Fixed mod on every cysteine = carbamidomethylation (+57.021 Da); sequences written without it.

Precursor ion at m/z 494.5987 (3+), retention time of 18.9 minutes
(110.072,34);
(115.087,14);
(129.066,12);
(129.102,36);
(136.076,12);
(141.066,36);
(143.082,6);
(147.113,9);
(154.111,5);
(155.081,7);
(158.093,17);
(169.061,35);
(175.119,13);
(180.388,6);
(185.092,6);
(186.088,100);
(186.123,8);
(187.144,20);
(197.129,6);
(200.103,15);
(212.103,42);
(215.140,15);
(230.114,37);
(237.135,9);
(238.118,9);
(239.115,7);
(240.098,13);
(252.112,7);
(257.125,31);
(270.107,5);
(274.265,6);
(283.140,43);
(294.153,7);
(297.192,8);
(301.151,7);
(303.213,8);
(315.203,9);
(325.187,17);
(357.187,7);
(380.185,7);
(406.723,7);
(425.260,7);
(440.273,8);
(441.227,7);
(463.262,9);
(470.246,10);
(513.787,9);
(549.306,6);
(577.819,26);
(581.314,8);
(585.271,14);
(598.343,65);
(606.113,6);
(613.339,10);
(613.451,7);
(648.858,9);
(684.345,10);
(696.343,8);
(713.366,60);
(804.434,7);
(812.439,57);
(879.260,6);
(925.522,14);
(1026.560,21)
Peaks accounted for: 186.088 (b_2) | 598.343 (y_5) | 713.366 (y_6) | 812.439 (y_7) | 212.103 (int. GAT-H2O) | 230.114 (int. GAT) | 129.102 (y_1-H2O) | 169.061 (b_2-NH3) | 110.072 (immonium H) | 257.125 (b_3) | 577.819 (y_11++) | 1026.560 (y_9) | 187.144 (int. TL-CO) | 158.093 (a_2) | 200.103 (int. AAG) | 215.140 (int. TL) | 925.522 (y_8) | 115.087 (int. AA-CO) | 240.098 (b_3-NH3) | 129.066 (int. AG) | 613.339 (y_12++) | 463.262 (y_8++) | 648.858 (y_13++) | 147.113 (y_1) | 513.787 (y_9++) | 440.273 (y_3) | 581.314 (y_5-NH3) | 303.213 (y_2) | 696.343 (y_6-NH3) | 357.187 (y_6++) | 301.151 (int. AGAT) | 406.723 (y_7++) | 239.115 (b_3-H2O) | 549.306 (y_10++) | 197.129 (int. TL-H2O) | 143.082 (int. AA)
Plausible peptides:
#1 ANAAGATLVDGTHRK (prob. 99%)
Modified residues: none | Monoisotopic mass: 1480.7746 Da | Precursor error: -0.2 ppm | Intensity explained: 73% | Observed mass: 1480.774 Da

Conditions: Enzymatic digestion was performed using trypsin. The peptide ions were fragmented by HCD; the mass spectrometer was Q Exactive.